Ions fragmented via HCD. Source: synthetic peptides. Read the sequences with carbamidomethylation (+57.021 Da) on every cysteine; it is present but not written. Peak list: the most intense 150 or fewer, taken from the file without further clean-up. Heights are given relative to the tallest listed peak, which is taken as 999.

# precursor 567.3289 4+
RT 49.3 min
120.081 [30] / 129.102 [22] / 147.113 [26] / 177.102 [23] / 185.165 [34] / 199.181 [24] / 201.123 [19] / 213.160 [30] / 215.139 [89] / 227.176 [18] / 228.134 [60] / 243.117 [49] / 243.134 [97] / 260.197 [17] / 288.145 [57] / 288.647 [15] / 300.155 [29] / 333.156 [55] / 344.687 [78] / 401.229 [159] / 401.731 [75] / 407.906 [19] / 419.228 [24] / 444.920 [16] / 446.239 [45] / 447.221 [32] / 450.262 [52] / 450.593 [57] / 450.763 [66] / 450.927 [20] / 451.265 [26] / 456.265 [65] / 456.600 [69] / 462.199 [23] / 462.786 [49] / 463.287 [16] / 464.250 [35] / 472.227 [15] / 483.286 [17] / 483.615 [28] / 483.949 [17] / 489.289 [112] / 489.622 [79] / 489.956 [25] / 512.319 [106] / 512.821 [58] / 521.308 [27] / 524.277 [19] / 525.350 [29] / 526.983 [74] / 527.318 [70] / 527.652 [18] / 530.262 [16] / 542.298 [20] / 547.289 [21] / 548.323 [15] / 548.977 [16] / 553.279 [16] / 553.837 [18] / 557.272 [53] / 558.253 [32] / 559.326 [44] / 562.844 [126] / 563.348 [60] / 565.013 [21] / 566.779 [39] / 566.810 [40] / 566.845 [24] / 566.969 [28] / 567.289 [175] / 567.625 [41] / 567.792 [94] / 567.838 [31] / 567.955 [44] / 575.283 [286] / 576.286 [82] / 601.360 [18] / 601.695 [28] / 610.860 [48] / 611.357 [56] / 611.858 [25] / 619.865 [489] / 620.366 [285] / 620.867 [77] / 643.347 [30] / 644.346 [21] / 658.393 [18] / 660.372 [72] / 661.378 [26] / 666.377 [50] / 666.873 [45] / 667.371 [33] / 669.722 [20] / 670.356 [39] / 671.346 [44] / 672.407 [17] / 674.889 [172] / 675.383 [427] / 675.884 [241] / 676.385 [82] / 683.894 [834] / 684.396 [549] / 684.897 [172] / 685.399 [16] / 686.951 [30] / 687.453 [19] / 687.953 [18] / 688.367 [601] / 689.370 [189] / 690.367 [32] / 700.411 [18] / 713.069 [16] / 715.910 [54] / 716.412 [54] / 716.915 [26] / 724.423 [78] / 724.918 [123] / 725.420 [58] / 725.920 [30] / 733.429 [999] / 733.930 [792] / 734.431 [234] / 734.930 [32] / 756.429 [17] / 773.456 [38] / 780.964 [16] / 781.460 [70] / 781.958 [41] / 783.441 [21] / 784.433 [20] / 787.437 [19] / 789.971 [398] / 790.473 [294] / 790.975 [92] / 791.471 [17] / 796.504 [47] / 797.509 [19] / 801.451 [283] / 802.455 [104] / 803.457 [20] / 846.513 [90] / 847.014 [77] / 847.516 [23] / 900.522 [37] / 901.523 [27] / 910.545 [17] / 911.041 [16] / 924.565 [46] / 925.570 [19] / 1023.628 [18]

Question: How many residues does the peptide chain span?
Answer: Length: 20 residues.

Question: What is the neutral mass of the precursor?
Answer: 2265.286 Da [(m/z − 1.00728) × 4].

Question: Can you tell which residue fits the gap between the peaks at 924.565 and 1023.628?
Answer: The peaks are 99.063 apart, matching valine (V) with residue mass 99.068.

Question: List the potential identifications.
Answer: LEGFQILVQNTVQGTIHKIK, probability 99%

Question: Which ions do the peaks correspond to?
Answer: 120.081 is imm F; 129.102 is y1-H2O; 147.113 is y1; 185.165 is int. LV-CO; 199.181 is int. IL-CO; 201.123 is int. TV; 213.160 is int. LV; 215.139 is a2; 227.176 is int. IL; 228.134 is int. VQ; 243.134 is b2; 260.197 is y2; 300.155 is b3; 333.156 is int. GFQ; 419.228 is a4; 446.239 is int. GFQI; 447.221 is b4; 456.265 is y12+++; 456.600 is y12+++ iso1; 462.199 is int. EGFQ; 462.786 is y8++; 463.287 is y8++ iso1; 489.289 is y13+++; 489.622 is y13+++ iso1; 489.956 is y13+++ iso2; 512.319 is y9++; 512.821 is y9++ iso1; 525.350 is y4; 526.983 is y14+++; 527.318 is y14+++ iso1; 527.652 is y14+++ iso2; 547.289 is a5; 553.837 is y10-H2O++; 557.272 is b5-H2O; 558.253 is b5-NH3; 562.844 is y10++; 563.348 is y10++ iso1; 575.283 is b5; 576.286 is b5 iso1; 610.860 is y11-H2O++; 611.357 is y11-NH3++; 611.858 is y11-NH3++ iso1; 619.865 is y11++; 620.366 is y11++ iso1; 620.867 is y11++ iso2; 660.372 is a6; 661.378 is a6 iso1; 670.356 is b6-H2O; 671.346 is b6-NH3; 674.889 is y12-H2O++; 683.894 is y12++; 684.396 is y12++ iso1; 684.897 is y12++ iso2; 685.399 is y12++ iso3; 688.367 is b6; 689.370 is b6 iso1; 690.367 is b6 iso2; 724.423 is y13-H2O++; 724.918 is y13-NH3++; 725.420 is y13-NH3++ iso1; 725.920 is y13-NH3++ iso2; 733.429 is y13++; 733.930 is y13++ iso1; 734.431 is y13++ iso2; 734.930 is y13++ iso3; 773.456 is a7; 780.964 is y14-H2O++; 781.460 is y14-NH3++; 781.958 is y14-NH3++ iso1; 783.441 is b7-H2O; 784.433 is b7-NH3; 789.971 is y14++; 790.473 is y14++ iso1; 790.975 is y14++ iso2; 791.471 is y14++ iso3; 796.504 is y7; 797.509 is y7 iso1; 801.451 is b7; 802.455 is b7 iso1; 803.457 is b7 iso2; 846.513 is y15++; 847.014 is y15++ iso1; 847.516 is y15++ iso2; 900.522 is b8; 901.523 is b8 iso1; 910.545 is y16++; 911.041 is y16++ iso1; 924.565 is y8; 925.570 is y8 iso1; 1023.628 is y9

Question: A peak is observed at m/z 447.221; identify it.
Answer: Identity of m/z 447.221: b4 - the first 4 residues (LEGF), charge 1+.

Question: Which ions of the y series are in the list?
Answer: y1, y2, y4, y7, y8, y9, y10, y11, y12, y13, y14, y15 and y16.